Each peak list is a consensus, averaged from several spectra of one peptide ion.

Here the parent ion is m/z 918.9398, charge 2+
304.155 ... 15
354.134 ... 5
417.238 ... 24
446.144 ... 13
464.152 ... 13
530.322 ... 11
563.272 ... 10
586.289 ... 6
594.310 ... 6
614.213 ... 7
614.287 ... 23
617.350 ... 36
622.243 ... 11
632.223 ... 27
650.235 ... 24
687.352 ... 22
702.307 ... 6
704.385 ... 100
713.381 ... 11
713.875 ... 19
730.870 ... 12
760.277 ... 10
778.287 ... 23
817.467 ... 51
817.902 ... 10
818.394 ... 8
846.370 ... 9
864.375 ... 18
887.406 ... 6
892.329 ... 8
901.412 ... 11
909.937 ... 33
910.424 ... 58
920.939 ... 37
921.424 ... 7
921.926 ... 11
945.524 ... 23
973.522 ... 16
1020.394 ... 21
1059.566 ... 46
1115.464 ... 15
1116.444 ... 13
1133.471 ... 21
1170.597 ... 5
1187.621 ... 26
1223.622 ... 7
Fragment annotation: y2 = 304.155, y3 = 417.238, y4 = 530.322, y5 = 617.350, y6 = 704.385, y7 = 817.467, y8 = 945.524, y9 = 1059.566, y10 = 1187.621, y10++ = 594.310, y11++ = 687.352, y12++ = 730.870, y14++ = 817.902, b5 = 464.152, b6 = 650.235, b7 = 778.287, b8 = 892.329, b9 = 1020.394, b10 = 1133.471, y10-NH3 = 1170.597, b5-H2O = 446.144, b6-H2O = 632.223, b7-H2O = 760.277, b10-H2O = 1115.464, b10-NH3 = 1116.444, a6 = 622.243, precursor-H2O++ = 909.937, precursor-NH3++ = 910.424, y14++ isotope = 818.394
Candidates, best first:
1. SDSSSWQNQISSLIER: 0.99
Modified residues: none
Calculated monoisotopic mass: 1835.8650 Da
Intensity explained: 77%
Order not fixed by the main ion series: S1-D2, E15-R16

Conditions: The sample was obtained from Zea mays. The experiment used CID for fragmentation.